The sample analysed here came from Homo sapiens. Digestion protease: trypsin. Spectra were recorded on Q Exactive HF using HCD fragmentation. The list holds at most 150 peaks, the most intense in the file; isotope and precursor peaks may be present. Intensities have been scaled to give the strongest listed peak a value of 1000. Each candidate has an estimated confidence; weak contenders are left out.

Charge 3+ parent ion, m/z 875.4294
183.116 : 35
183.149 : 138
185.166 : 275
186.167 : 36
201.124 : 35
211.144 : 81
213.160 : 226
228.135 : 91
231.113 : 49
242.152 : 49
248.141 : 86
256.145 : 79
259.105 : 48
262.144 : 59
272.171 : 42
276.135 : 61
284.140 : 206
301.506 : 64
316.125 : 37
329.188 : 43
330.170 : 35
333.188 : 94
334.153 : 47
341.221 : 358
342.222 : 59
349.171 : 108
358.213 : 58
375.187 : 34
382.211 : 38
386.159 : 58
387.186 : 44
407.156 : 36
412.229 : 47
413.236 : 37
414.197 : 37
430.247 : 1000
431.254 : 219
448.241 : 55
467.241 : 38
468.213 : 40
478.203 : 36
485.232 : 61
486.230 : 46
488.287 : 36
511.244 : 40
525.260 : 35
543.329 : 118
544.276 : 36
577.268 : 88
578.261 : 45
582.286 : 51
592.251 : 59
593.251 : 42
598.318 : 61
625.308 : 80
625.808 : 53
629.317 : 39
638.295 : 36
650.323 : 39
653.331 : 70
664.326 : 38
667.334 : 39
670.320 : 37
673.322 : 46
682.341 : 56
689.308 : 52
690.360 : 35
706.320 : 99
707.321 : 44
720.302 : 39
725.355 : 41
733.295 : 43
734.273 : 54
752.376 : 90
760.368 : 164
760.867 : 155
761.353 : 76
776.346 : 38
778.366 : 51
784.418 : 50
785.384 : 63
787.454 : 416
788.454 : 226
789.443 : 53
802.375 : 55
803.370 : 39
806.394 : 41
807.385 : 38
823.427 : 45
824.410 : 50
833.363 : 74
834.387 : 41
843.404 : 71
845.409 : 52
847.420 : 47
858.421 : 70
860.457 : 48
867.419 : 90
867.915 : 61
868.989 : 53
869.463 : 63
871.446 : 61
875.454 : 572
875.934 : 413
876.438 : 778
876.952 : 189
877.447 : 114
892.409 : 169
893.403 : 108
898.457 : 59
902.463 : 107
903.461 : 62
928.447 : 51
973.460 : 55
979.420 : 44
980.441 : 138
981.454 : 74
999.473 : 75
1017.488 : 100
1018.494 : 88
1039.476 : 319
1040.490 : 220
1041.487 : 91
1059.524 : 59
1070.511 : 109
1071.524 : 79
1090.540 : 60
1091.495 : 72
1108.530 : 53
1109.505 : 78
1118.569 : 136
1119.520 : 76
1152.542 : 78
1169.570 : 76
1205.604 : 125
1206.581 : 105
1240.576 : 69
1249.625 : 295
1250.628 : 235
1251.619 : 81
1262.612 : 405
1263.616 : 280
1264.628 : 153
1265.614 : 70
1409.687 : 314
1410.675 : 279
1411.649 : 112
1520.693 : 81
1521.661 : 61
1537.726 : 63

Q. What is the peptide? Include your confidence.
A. LQGDALSVGGYEANPIFWEEVSDK
Est. probability: 99%
Lower-ranked matches: none found

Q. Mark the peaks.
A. b2 at 242.15, y2 at 262.14, y3 at 349.17, int(PIF) at 358.21, int(DALS) at 387.19, int(GGYE) at 407.16, b4 at 414.20, y4 at 448.24, b5-NH3 at 468.21, b5 at 485.23, y8-H2O^2+ at 511.24, b6 at 598.32, y10^2+ at 625.31, y10^2+ iso1 at 625.81, b7-H2O at 667.33, y11-H2O^2+ at 673.32, y11^2+ at 682.34, y6-NH3 at 689.31, y6 at 706.32, y6 iso1 at 707.32, b8 at 784.42, int(PIFWEE) at 802.38, b9-H2O at 823.43, b9-NH3 at 824.41, y7 at 892.41, b10 at 898.46, y8 at 1039.48, y19^2+ at 1070.51, y9 at 1152.54, y10 at 1249.63, y10 iso1 at 1250.63